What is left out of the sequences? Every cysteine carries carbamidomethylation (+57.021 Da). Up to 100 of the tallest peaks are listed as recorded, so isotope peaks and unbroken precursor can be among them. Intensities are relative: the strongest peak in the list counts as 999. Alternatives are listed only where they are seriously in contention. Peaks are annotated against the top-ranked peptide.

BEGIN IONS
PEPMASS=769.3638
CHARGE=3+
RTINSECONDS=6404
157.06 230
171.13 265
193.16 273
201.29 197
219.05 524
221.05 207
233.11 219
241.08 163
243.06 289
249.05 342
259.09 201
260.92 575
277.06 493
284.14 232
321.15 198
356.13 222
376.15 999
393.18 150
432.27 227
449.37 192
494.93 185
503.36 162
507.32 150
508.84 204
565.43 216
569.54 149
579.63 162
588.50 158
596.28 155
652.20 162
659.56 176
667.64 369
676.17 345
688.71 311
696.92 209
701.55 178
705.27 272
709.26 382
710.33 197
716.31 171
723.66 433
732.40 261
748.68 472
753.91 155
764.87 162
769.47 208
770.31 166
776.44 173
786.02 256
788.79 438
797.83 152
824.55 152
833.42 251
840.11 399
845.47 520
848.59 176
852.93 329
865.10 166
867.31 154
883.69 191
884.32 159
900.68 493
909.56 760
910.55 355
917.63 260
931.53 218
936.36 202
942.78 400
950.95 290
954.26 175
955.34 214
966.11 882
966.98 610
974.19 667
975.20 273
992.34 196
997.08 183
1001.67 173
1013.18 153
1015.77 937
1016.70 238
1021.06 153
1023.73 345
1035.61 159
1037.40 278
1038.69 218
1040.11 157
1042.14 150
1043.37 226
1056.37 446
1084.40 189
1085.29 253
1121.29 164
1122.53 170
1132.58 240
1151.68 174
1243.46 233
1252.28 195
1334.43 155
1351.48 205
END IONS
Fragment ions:
b3: 376.15
y17 2+: 1015.77
y16 2+: 966.11
y15 2+: 909.56
b2: 277.06
y13 2+: 788.79
y7: 840.11
y6: 709.26
b11 2+: 676.17
a2: 249.05
y8: 955.34
b11: 1351.48
b2-H2O: 259.09
y3: 321.15
y6 isotope: 710.33
y4: 449.37
y9: 1084.40
b14 2+: 865.10
y11: 1334.43
Plausible peptides:
1. M[+15.9949]EVLEILQHLEDMMEQSSK: 99%
PTMs: oxidation on M1 | Formula: C96H160N24O35S3 | Intensity explained: 28% | Backbone bonds with an ion: 12 of 18 | From protein: Uncharacterized protein (HMPREF0389_00864, D6GQ89) | Location: 1-19 | Precursor neutral mass: 2305.070 Da | Order not shown by the fragments: M1-E2, E5-I6, L7-Q8, H9-L10, S17-K19

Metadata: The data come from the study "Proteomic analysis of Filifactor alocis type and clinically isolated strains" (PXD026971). Organism(s): Filifactor alocis. Sample details: material: cells; medium: fastidious anaerobe agar; time: 3 days; extract: tryptic digest (PreOmics iST). Proteolysis: trypsin. MS2 spectra: HCD, acquired on Orbitrap Fusion. MS2 resolution: low (0.5 m/z tolerance).